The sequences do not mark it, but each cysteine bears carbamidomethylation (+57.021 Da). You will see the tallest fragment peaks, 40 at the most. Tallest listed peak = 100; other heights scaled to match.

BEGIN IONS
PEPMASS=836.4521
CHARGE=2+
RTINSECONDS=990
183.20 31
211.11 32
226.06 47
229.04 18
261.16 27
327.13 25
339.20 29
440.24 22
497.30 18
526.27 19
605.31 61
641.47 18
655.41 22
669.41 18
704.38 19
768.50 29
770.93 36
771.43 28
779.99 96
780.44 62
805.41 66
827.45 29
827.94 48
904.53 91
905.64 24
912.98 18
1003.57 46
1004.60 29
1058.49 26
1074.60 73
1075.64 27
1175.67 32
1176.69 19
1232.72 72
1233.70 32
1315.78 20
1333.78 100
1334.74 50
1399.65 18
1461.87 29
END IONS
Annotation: 183.20 = a2, 211.11 = b2, 261.16 = y2, 339.20 = b3, 440.24 = b4, 497.30 = b5, 605.31 = y6, 641.47 = a7, 669.41 = b7, 704.38 = y7, 768.50 = b8, 779.99 = y16^2, 805.41 = y8, 827.94 = prec-H2O^2, 904.53 = y9, 905.64 = y9 M+1, 1003.57 = y10, 1004.60 = y10 M+1, 1074.60 = y11, 1075.64 = y11 M+1, 1175.67 = y12, 1176.69 = y12 M+1, 1232.72 = y13, 1233.70 = y13 M+1, 1315.78 = y14-H2O, 1333.78 = y14, 1334.74 = y14 M+1, 1461.87 = y15
Proposed peptide: LPQTGTAVVTVGGTENK (confidence 0.99)
Calculated monoisotopic mass: 1670.8839 Da | Precursor mass error: +3.4 ppm | Matched intensity: 77% | Protein's organism: Nitrosopumilus maritimus | Measured neutral mass: 1670.890 Da

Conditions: Species of origin: Nitrosopumilus maritimus SCM1. Conditions of this sample: strain: SCM1; material: whole cells; medium: trace metal clean medium with 1 mM ammonia. Proteolysis was carried out with trypsin. Recorded on Orbitrap Fusion. Fragment masses are of low resolution, good to about 0.5 m/z.